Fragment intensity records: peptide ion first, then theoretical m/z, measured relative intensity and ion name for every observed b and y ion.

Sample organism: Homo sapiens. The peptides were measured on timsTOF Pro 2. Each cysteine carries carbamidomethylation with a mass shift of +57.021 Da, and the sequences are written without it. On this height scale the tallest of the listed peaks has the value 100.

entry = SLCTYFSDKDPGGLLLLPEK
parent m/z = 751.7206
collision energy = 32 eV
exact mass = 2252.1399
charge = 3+
     mass   rel_int annotation
  373.208        34        y3
  486.292        40        y4
  518.824        67     y10++
  599.376        38        y5
  712.460        35        y6
  714.809        66     b13++
  741.414        48     y14++
  771.351        62     b14++
  814.948        56     y15++
  859.365        23        b7
  896.480        37     y16++
  939.587        42        y9
  947.004        48     y17++
  989.503        27     b18++
 1027.019       100     y18++
 1036.640        63       y10
 1151.667        19       y11
 1217.514        19       b10
 1279.762        33       y12

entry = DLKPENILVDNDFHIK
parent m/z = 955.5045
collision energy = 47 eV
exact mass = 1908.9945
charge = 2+
     mass   rel_int annotation
  544.324        39        y4
  773.394       100        y6
  888.421        89        y7
  987.489        67        y8
 1100.573        56        y9
 1553.796        61       y13

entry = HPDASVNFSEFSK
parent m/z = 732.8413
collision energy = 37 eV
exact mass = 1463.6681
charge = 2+
     mass   rel_int annotation
  234.145        36        y2
  235.119        31        b2
  350.146        24        b3
  381.213        84        y3
  421.183        32        b4
  508.215        30        b5
  510.256        34        y4
  597.288        60        y5
  607.283       100        b6
  721.326        25        b7
  744.356        21        y6
  858.399        42        y7
  868.395        31        b8
  955.427        31        b9
  957.468        37        y8
 1044.500        31        y9
 1084.469        47       b10
 1115.537        31       y10
 1230.564        51       y11
 1231.538        26       b11
 1318.570        27       b12
 1327.616        20       y12

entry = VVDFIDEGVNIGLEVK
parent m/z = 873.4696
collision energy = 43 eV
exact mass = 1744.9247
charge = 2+
     mass   rel_int annotation
  314.171        49        b3
  461.239        57        b4
  545.329        44        y5
  574.324        27        b5
  689.350        22        b6
  772.456        54        y7
  818.393        56        b7
  871.525        34        y8
  875.415        60        b8
  928.546       100        y9
 1172.616        34       y11
 1285.700        33       y12
 1547.795        41       y14

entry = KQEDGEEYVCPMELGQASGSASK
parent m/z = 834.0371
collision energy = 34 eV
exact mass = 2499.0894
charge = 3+
     mass   rel_int annotation
  490.204        20      b8++
  501.230        80        b4
  539.738       100      b9++
  607.305        26        y7
  619.753        31     b10++
  631.806        62     y13++
  668.280        71     b11++
  711.821        54     y14++
  733.800        73     b12++
  792.385        28        y9
  816.337        11        b7
  854.863        57     b14++
  905.469        26       y10
  979.400        53        b8
 1034.511        37       y11
 1078.469        57        b9
 1238.499        16       b10
 1262.604        19       y13
 1422.635        20       y14

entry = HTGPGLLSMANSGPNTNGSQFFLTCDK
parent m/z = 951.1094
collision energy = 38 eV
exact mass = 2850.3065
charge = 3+
     mass   rel_int annotation
  239.114        27        b2
  422.170        65        y3
  450.210        33        b5
  523.218        79        y4
  529.752        49      y8++
  540.269        48     b11++
  563.294        69        b6
  583.785        57     b12++
  612.296        50     b13++
  636.302        67        y5
  660.822        42     b14++
  676.378        40        b7
  709.324        46     y12++
  717.843        58     b15++
  763.410        37        b8
  768.367       100     b16++
  783.371        37        y6
  814.872        47     y14++
  843.383        58     y15++
  894.450        36        b9
  930.439        55        y7
  943.921        28     y17++
  965.487         5       b10
  979.439        54     y18++
 1058.498        28        y8
 1079.530        20       b11
 1088.475        51     y20++
 1108.513        58     b22++
 1145.017        31     y21++
 1145.530        22        y9
 1166.562        52       b12
 1202.551        10       y10
 1215.579        49     b24++
 1223.584        25       b13
 1295.594        18     b25++
 1316.594        17       y11
 1434.679        23       b15
 1531.685        33       y13
 1628.737        18       y14

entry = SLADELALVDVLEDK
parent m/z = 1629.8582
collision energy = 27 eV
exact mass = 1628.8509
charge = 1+
     mass   rel_int annotation
  813.435        27        b8
  817.430        44        y7
  912.504       100        b9
  930.514        47        y8
 1001.551        65        y9

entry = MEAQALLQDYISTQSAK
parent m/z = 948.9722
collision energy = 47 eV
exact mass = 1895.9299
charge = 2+
     mass   rel_int annotation
  305.182        52        y3
  332.127        40        b3
  433.241        60        y4
  460.186        22        b4
  531.223        39        b5
  534.288        38        y5
  621.320       100        y6
  644.307        53        b6
  734.404        13        y7
  897.468        44        y8
 1012.495        64        y9
 1140.553         8       y10
 1163.540        31       b10
 1253.637        69       y11
 1366.721        53       y12
 1437.758        36       y13

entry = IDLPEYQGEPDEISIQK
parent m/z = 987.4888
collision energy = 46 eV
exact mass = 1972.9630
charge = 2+
     mass   rel_int annotation
  229.118        24        b2
  275.171        33        y2
  342.202        22        b3
  388.255        16        y3
  439.255        19        b4
  475.287        69        y4
  568.298        61        b5
  588.372        16        y5
  717.414        19        y6
  731.361        19        b6
  832.441        21        y7
  859.420         9        b7
  916.441        25        b8
  929.494       100        y8
 1045.484        21        b9
 1058.536         5        y9
 1115.558        35       y10
 1243.616        21       y11
 1406.680        16       y12
 1499.690        19       b13

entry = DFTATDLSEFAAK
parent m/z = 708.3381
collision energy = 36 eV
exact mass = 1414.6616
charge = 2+
     mass   rel_int annotation
  263.103        30        b2
  289.187        22        y3
  364.150        36        b3
  435.187        18        b4
  436.255        57        y4
  536.235        24        b5
  565.298        44        y5
  651.262        16        b6
  652.330        97        y6
  764.346        21        b7
  765.414        41        y7
  880.441       100        y8
  981.489        94        y9
 1052.526        68       y10
 1127.489        16       b10
 1153.573        21       y11

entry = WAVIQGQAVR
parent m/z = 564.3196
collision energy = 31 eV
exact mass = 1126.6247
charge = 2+
     mass   rel_int annotation
  258.124         8        b2
  345.224        44        y3
  357.192        32        b3
  470.276        18        b4
  473.283        51        y4
  530.305        37        y5
  598.335        11        b5
  658.363        44        y6
  771.447       100        y7
  783.415        14        b7
  870.516        56        y8
  941.553        39        y9